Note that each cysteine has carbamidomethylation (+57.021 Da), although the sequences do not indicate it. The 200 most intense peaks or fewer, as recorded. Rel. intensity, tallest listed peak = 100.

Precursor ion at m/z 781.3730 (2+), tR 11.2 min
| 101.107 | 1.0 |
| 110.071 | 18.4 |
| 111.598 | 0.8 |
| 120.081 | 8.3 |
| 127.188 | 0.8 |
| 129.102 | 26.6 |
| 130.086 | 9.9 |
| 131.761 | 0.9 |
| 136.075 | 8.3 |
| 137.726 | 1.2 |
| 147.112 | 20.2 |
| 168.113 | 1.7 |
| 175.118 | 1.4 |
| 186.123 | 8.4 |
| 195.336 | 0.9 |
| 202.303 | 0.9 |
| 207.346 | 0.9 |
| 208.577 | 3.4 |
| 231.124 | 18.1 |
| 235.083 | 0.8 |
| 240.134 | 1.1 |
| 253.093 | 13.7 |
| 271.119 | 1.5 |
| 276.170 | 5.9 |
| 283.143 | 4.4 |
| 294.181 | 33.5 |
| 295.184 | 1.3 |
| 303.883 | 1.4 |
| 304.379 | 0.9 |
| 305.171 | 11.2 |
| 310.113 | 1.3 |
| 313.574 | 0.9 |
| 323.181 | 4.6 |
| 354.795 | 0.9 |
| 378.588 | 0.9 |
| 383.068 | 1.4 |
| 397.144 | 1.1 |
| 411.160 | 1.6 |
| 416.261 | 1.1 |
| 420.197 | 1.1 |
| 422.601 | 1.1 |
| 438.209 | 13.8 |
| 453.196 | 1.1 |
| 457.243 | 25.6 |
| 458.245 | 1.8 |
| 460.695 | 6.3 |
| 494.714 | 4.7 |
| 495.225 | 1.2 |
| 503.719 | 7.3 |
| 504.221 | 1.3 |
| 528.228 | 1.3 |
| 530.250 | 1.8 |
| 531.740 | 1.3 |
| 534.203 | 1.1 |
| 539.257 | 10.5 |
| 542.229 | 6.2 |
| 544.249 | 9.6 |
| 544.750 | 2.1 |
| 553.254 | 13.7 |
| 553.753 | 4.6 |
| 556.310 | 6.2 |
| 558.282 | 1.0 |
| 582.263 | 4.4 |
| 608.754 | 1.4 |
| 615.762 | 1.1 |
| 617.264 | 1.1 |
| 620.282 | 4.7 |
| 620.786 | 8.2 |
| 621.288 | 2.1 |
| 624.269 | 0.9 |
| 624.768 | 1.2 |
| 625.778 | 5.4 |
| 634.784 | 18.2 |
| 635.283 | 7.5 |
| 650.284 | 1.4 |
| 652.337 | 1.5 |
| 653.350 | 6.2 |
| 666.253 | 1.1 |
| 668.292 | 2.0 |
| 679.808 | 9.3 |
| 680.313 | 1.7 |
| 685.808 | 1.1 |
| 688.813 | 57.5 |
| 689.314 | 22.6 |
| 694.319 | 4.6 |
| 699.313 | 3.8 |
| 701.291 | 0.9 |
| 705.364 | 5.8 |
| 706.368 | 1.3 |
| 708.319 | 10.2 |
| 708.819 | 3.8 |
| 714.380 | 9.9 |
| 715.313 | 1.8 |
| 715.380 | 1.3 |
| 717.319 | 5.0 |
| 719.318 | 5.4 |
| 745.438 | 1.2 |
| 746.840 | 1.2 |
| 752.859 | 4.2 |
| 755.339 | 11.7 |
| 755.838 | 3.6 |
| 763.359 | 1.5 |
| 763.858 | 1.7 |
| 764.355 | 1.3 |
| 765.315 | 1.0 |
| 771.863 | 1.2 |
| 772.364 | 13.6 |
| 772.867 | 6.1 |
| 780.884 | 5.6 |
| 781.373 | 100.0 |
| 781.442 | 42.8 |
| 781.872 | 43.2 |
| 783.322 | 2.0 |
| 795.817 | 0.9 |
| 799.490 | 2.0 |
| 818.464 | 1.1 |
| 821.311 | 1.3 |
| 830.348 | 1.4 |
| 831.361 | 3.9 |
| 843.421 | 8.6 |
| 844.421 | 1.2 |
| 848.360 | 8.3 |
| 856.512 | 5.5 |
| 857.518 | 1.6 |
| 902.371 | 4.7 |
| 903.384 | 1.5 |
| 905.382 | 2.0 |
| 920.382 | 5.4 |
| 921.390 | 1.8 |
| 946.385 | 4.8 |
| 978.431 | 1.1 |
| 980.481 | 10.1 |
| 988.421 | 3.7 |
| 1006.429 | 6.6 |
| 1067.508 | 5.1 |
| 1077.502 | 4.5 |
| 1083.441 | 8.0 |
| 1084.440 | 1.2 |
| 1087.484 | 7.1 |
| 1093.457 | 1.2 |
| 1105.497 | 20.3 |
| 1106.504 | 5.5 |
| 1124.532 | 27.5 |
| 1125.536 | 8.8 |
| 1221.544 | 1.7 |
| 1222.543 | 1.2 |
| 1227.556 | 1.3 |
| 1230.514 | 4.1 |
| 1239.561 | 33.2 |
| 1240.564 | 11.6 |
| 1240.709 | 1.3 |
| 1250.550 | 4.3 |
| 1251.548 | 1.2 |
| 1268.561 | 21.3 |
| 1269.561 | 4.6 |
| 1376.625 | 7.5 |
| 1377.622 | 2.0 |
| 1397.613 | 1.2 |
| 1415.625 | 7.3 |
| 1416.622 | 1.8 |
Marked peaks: 147.112: y1 +K, 294.181: y2 +F, 457.243: y3 +Y, 556.310: y4 +V, 714.380: y6 +GT, 843.421: y7 +E, 980.481: y8 +H, 1067.508: y9 +S, 1124.532: y10 +G, 1239.561: y11 +D, 620.282: y11^2, 1376.625: y12 +H, 688.813: y12^2, 752.859: y13^2 +K, 186.123: b2 +GK, 323.181: b3 +H, 438.209: b4 +D, 495.225: b5 +G, 582.263: b6 +S, 719.318: b7 +H, 848.360: b8 +E, 905.382: b9 +G, 453.196: b9^2, 1006.429: b10 +T, 503.719: b10^2, 1105.497: b11 +V, 553.254: b11^2, 1268.561: b12 +Y, 634.784: b12^2, 1415.625: b13 +F, 708.319: b13^2, 129.102: y1-H2O, 130.086: y1-NH3, 276.170: y2-H2O, 1221.544: y11-H2O, 679.808: y12-H2O^2, 168.113: b2-H2O, 305.171: b3-H2O, 420.197: b4-H2O, 830.348: b8-H2O, 988.421: b10-H2O, 494.714: b10-H2O^2, 1087.484: b11-H2O, 544.249: b11-H2O^2, 1250.550: b12-H2O, 625.778: b12-H2O^2, 1397.613: b13-H2O, 699.313: b13-H2O^2, 978.431: a10, 1077.502: a11, 1240.564: a12, 772.364: precursor-H2O^2, 781.373: precursor^2, 253.093: int(HD), 310.113: int(HDG), 397.144: int(HDGS), 411.160: int(GSHE), 101.107: imm(K), 110.071: imm(H), 120.081: imm(F), 136.075: imm(Y), 295.184: y2+i, 458.245: y3+i, 504.221: b10^2+i, 544.750: b11-H2O^2+i, 553.753: b11^2+i, 635.283: b12^2+i, 680.313: y12-H2O^2+i, 689.314: y12^2+i, 708.819: b13^2+i, 715.380: y6+i, 772.867: precursor-H2O^2+i, 781.872: precursor^2+i, 844.421: y7+i, 1106.504: b11+i, 1125.536: y10+i, 1222.543: y11-H2O+i, 1251.548: b12-H2O+i, 1269.561: b12+i, 1377.622: y12+i, 1416.622: b13+i
Assignment: GKHDGSHEGTVYFK
Chance of being right: 0.99
PTMs: none; Formula: C69H100N20O22; Theoretical neutral mass: 1560.7321 Da; Mass error: -0.4 ppm; Bonds covered: 13 of 13; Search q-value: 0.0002; Protein match: Tubulin-specific chaperone E (TBCE, Q15813); Neutral mass: 1560.731 Da; Order not fixed by the main ion series: none

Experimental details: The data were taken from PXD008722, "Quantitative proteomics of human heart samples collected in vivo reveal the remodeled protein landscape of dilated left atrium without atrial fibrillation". Sample source (organism): Homo sapiens. Sample details: material: right atrium biopsy; clinical group: mitral valve regurgitation; fraction: 11. The enzyme used for digestion was trypsin. For these measurements the instrument was Q Exactive and fragmentation was done by HCD.